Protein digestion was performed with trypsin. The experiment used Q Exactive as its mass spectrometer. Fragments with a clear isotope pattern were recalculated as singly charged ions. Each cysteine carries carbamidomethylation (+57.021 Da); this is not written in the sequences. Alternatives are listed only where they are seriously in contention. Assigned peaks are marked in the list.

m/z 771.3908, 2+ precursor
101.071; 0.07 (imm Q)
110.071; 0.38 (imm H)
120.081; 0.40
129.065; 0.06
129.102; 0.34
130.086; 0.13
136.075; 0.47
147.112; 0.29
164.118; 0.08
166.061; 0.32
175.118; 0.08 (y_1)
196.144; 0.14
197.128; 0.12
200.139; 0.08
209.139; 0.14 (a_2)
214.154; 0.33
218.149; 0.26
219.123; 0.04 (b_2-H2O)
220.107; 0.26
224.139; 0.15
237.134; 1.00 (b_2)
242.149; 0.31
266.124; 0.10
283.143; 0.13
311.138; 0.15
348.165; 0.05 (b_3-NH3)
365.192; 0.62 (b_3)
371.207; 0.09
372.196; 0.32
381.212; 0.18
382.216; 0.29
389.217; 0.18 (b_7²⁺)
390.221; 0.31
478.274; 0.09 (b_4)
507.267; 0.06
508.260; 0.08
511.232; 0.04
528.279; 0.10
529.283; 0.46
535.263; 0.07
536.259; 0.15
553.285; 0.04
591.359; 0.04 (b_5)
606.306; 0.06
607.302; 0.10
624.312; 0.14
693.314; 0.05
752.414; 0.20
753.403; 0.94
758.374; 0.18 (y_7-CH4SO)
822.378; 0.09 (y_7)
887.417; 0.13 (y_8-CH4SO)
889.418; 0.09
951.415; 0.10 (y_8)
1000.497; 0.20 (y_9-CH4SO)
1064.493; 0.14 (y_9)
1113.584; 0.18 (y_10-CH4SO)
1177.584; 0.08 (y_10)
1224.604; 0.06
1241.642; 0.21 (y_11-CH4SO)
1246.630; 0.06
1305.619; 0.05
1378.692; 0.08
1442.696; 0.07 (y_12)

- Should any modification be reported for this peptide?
  Modified: yes (oxidation on M12).

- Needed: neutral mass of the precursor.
  1540.767 Da, the result of (m/z minus 1.00728) times 2.

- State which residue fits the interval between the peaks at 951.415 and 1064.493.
  It works out to 113.078, which fits leucine or isoleucine (L/I) (residue mass 113.084).

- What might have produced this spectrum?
  * VHQILEGTNEVM(ox)R (99%)

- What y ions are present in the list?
  y1, y7, y8, y9, y10 and y12.

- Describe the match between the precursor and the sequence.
  m/z calculated: 771.3907. Resulting error: +0.2 ppm.